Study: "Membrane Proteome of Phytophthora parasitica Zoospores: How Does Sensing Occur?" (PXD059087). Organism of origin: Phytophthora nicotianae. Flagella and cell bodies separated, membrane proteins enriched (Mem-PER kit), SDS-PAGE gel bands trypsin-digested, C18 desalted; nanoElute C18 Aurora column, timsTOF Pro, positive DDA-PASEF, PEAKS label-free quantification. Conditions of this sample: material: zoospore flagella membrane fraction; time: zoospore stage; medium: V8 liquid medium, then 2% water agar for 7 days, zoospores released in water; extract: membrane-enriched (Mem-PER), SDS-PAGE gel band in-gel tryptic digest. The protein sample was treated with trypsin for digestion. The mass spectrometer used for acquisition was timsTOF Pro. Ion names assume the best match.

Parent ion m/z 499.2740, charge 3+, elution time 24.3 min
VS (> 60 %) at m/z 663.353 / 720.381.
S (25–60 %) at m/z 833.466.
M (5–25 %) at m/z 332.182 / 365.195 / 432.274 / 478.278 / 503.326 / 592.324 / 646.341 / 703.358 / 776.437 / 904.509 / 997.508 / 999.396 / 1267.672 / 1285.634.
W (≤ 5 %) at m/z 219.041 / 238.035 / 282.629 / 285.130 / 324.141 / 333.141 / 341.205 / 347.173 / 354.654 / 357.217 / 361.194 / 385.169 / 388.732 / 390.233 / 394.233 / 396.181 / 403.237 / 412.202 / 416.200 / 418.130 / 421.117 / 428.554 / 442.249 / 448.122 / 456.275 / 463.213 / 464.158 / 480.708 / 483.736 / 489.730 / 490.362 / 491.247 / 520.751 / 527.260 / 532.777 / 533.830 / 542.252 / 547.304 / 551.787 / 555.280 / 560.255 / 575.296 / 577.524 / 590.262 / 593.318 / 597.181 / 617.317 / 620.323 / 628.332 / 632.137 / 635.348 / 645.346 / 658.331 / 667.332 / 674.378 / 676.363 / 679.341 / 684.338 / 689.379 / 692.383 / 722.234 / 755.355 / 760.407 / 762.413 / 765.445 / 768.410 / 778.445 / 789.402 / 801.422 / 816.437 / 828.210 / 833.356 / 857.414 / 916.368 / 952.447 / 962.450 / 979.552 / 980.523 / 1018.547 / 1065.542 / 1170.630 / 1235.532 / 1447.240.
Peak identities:
332.182 b6^2
357.217 int. ALAT
365.195 b3
416.200 int. C(+57.02)ALA
432.274 y4
478.278 b4
503.326 y5
532.777 b10^2
575.296 b5-NH3
592.324 b5
645.346 b6-H2O
646.341 b6-NH3
663.353 b6
692.383 a7
703.358 b7-NH3
720.381 b7
776.437 y7
816.437 b8-NH3
833.466 b8
904.509 y9
1018.547 y10
First choice: NHLLNAGIC(+57.02)ALATK
Reliability: very strong, 99%
Modifications: carbamidomethylation on C9 | Molecular formula: C64H110N20O19S | Calculated mass: 1494.7977 Da | Bond coverage: 8 of 13 | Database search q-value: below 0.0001